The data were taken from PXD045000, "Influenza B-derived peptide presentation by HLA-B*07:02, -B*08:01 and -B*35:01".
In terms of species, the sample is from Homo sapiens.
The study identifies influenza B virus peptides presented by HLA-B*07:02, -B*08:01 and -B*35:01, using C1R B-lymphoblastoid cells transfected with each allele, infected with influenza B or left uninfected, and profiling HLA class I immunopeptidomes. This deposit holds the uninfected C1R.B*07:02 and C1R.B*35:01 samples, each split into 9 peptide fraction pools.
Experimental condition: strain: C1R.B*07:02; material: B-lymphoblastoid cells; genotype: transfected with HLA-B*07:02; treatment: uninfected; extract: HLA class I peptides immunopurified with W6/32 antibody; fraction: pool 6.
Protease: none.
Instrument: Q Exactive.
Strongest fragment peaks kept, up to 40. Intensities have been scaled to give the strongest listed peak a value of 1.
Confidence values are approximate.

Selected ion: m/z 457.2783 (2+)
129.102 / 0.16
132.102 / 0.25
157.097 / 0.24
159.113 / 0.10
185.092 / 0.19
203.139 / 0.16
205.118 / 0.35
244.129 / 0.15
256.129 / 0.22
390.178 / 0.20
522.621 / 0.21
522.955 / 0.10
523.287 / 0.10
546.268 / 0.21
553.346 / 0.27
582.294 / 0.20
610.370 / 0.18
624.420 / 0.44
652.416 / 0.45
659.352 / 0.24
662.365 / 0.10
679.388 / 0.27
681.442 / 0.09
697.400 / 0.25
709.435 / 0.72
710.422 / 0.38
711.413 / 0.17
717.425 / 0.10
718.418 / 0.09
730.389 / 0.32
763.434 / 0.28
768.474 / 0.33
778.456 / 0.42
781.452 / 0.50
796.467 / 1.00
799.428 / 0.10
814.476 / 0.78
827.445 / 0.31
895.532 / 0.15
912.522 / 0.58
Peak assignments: 205.118 y2 +SV, 717.425 y7, 814.476 y8 +P, 553.346 b5, 652.416 b6 +V, 709.435 b7 +G, 796.467 b8 +S, 244.129 y3-H2O, 778.456 b8-H2O, 624.420 a6, 681.442 a7, 768.474 a8, 610.370 internal PRLSVG
Interpretation: VPRLSVGSV
Probability: 0.99
Modifications: none
Theoretical neutral mass: 912.5393 Da
Precursor mass error: +3.0 ppm
Bond coverage: 6 of 8
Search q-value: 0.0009
Protein match: Transcription initiation factor TFIID subunit 9 (TAF9, Q16594)
Order not fixed by the main ion series: R3-S5
Probably co-isolated: SPALGVHSF (2+), giving 185.092 b2, 256.129 b3, 390.178 y3, 546.268 y5, 659.352 y6, 662.365 b7, 730.389 y7, 827.445 y8